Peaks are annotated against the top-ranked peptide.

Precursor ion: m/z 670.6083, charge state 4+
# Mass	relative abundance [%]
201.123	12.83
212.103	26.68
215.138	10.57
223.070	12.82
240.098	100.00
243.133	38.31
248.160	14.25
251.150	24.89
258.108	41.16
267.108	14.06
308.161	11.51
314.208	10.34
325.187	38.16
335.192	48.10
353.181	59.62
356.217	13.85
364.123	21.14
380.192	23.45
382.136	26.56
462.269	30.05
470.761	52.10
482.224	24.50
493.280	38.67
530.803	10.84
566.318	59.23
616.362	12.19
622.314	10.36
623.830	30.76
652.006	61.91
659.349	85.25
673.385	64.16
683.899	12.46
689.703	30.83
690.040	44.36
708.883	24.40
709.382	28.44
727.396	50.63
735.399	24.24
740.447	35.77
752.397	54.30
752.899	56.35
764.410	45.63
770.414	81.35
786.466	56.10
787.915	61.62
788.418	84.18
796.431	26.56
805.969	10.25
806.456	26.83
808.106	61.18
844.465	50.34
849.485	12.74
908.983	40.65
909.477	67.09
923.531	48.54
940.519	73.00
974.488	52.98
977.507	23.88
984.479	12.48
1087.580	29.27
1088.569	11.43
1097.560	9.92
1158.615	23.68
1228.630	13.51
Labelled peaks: y2 (248.16), y3 (335.19), y6 (616.36), y7 (673.39), y8 (786.47), y9 (923.53), y9++ (462.27), y10++ (530.80), y11++ (566.32), y12++ (623.83), y13++ (659.35), y14++ (708.88), y15++ (752.40), y16++ (787.92), y17++ (844.47), y18++ (908.98), y19++ (977.51), y19+++ (652.01), y20+++ (689.70), y21+++ (727.40), y22+++ (770.41), y23+++ (808.11), b2 (258.11), y12-H2O (1228.63), b2-H2O (240.10), b3-H2O (353.18), b4-H2O (482.22), b6-NH3 (709.38), b8-H2O (974.49), b9-H2O (1087.58), b9-NH3 (1088.57), b10-H2O (1158.62), int. IS (201.12), int. IE-CO (215.14), int. IE (243.13), int. LH (251.15), int. HE (267.11), int. IEL (356.22), int. LHE (380.19), y20+++ isotope (690.04), y15++ isotope (752.90), y16++ isotope (788.42), y18++ isotope (909.48)
Candidate sequences:
#1 EQIELLHELASVADAHHLGPAISTK - 0.99
Formula: C118H191N33O38
Calculated monoisotopic mass: 2678.4028 Da
Matched intensity: 77%
Cleavages seen: 20 of 24
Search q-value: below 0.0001
Organism: Nezara viridula
Residues the ladder does not order: E1-Q2, P20-I22, T24-K25

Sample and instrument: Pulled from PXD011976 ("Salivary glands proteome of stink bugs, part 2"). Sample organism: Nezara viridula. Sample conditions: material: salivary glands; sex and stage: mature female; extract: soluble protein extract, trypsin digest. Peptides were generated by digestion with trypsin. Data acquired on Q Exactive Plus.